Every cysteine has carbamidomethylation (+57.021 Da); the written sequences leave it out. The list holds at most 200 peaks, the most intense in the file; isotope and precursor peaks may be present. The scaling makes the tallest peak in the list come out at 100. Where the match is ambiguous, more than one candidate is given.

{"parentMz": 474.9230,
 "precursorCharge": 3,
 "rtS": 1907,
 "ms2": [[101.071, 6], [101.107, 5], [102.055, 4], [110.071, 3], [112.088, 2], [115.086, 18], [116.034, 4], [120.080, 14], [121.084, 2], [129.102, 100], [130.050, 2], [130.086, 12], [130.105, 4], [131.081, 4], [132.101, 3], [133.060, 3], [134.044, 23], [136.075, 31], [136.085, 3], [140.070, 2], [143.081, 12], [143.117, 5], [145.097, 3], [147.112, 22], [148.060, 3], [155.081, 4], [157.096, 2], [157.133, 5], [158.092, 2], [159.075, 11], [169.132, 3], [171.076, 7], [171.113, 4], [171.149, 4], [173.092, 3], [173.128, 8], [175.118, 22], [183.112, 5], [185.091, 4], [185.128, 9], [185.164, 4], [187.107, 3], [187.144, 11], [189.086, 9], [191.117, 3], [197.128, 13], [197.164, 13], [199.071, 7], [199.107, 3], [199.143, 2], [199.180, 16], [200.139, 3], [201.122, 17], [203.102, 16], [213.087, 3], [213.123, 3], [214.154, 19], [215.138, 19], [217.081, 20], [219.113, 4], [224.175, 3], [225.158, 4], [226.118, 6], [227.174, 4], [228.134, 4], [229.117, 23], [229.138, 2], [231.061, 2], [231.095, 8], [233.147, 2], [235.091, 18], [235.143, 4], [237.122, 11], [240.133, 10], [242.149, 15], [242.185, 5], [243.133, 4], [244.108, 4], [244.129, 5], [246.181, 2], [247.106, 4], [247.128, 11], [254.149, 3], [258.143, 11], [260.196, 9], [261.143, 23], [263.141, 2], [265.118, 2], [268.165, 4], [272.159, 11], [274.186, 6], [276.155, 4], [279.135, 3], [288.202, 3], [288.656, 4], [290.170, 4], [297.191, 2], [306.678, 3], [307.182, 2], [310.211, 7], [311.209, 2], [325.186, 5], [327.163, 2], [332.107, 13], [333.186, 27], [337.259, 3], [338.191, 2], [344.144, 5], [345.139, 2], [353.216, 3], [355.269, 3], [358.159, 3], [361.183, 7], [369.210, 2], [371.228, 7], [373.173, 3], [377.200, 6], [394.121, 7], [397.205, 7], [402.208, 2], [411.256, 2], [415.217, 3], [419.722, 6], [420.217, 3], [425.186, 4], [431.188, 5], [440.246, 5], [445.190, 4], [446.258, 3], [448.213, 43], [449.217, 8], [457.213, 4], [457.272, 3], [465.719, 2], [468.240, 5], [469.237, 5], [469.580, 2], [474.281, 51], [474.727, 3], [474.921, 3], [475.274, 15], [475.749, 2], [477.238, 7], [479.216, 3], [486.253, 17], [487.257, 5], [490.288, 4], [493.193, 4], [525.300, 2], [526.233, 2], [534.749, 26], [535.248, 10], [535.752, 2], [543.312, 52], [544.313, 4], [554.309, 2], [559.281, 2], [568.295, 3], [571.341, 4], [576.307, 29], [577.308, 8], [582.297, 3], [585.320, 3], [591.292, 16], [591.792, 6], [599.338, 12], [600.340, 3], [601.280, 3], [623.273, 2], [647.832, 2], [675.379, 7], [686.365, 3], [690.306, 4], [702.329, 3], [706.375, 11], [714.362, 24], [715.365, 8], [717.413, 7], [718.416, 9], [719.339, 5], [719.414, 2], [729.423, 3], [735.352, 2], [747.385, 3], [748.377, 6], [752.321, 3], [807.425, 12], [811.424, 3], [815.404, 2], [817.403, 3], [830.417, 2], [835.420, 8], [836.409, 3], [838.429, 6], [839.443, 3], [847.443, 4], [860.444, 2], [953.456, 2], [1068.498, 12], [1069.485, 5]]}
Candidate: KLIN(+0.98)DYVKN(+0.98)GTR (99%)
PTMs: deamidation on N4 and deamidation on N9
Formula: C62H103N17O21
Monoisotopic mass: 1421.7514 Da
Bond coverage: 10 of 11
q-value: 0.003
Protein's organism: Homo sapiens
Observed mass: 1421.747 Da
Fragment ions: 175.118 [y1], 333.186 [y3], 448.213 [y4], 576.307 [y5], 288.656 [y5++], 675.379 [y6], 338.191 [y6++], 838.429 [y7], 419.722 [y7++], 953.456 [y8], 477.238 [y8++], 1068.498 [y9], 534.749 [y9++], 591.292 [y10++], 647.832 [y11++], 242.185 [b2], 355.269 [b3], 585.320 [b5], 748.377 [b6], 847.443 [b7], 158.092 [y1-NH3], 431.188 [y4-NH3], 559.281 [y5-NH3], 526.233 [y9-NH3++], 224.175 [b2-H2O], 225.158 [b2-NH3], 337.259 [b3-H2O], 169.132 [b3-H2O++], 568.295 [b5-NH3], 830.417 [b7-NH3], 101.107 [a1], 474.921 [p+++], 344.144 [internal-IN(+0.98)D], 394.121 [internal-N(+0.98)DY], 493.193 [internal-N(+0.98)DYV], 112.088 [imm(R-NH3)], 136.075 [imm(Y)], 449.217 [y4 iso1], 535.248 [y9++ iso1], 535.752 [y9++ iso2], 577.308 [y5 iso1], 591.792 [y10++ iso1]

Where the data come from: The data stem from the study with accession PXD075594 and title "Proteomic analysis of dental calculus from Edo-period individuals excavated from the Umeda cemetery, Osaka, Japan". The sample originates from Homo sapiens. The sample: material: dental calculus (archaeological). Enzyme: trypsin. Precursors were fragmented using HCD; instrument: Q Exactive Plus.